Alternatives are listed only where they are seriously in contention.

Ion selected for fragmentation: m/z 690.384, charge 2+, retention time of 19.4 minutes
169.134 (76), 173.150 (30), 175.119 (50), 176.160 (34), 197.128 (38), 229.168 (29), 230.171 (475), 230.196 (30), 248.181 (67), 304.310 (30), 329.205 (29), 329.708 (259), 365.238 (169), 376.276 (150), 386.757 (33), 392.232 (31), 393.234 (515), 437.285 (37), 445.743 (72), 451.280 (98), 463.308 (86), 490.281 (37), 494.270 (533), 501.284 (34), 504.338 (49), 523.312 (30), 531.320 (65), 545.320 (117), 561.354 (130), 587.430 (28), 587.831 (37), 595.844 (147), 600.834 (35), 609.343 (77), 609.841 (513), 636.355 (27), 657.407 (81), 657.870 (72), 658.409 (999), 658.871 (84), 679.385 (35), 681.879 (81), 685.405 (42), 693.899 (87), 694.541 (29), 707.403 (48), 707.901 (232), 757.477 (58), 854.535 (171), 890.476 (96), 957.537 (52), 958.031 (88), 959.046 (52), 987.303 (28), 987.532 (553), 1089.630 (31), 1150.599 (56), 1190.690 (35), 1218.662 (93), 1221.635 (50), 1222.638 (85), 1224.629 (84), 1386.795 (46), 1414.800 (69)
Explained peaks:
376.28,y1
463.31,y2
679.39,y4
890.48,y6
445.74,y6^2+
987.53,y7
494.27,y7^2+
393.23,b1
365.24,a1
230.17,tag ion
Candidate: (+229.16)-YPPNSESK(+229.16) [very high]
PTMs: a TMT 6/10/11-plex tag on the N-terminus and a TMT 6/10/11-plex tag on K8
Formula: C56[13C]8H100N12[15N]2O19
Calculated mass: 1378.7498 Da
Bond coverage: 5 of 7
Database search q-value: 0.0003
Protein: Aldehyde dehydrogenase family 3 member A2 (Aldh3a2, P30839)
Protein's organism: Rattus norvegicus
Neutral mass: 1378.753 Da
Order not shown by the fragments: P3-N4, S5-E6

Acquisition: Source species: Rattus norvegicus. Digestion of the proteins employed trypsin. Recorded with HCD fragmentation (instrument: Q Exactive HF).